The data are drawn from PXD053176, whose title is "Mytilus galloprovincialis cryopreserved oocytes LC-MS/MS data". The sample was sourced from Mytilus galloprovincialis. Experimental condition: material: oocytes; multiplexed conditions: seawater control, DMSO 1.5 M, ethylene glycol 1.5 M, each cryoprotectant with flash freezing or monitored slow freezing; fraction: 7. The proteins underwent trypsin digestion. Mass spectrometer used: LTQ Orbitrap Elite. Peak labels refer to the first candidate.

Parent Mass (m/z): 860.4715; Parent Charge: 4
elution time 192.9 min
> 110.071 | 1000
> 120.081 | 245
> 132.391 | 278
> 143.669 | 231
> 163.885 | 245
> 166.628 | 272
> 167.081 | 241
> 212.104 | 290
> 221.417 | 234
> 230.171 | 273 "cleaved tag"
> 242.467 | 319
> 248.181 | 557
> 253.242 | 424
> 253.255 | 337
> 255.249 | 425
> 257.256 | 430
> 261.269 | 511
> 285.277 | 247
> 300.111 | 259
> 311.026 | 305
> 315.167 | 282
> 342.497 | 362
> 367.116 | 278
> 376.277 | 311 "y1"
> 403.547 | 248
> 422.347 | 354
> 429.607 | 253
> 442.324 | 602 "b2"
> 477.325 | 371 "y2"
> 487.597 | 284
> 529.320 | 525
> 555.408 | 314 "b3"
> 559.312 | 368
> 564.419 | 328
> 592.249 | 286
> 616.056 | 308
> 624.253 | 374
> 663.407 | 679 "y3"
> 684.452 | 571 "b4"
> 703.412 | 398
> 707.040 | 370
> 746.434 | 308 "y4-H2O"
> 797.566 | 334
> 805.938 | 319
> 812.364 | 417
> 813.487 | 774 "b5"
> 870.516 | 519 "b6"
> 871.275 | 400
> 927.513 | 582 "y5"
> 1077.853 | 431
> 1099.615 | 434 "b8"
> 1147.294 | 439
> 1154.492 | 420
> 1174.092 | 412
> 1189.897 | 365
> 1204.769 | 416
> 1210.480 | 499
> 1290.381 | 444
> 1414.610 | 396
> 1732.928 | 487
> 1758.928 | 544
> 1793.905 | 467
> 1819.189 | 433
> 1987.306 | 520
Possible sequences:
1. [TMT6plex]-IVIEEGQTITATC[Carbamidomethyl]LAQGSPSIIYTWTK[TMT6plex] - 0.90
Calculated mass: 3437.8522 Da
Explained intensity: 23%
Bonds covered: 10 of 26
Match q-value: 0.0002
Protein match: Hemicentin (MGAL_10B047027, A0A8B6FU41)
Residues: 2265-2291
Taxon: Mytilus galloprovincialis
Measured neutral mass: 3437.857 Da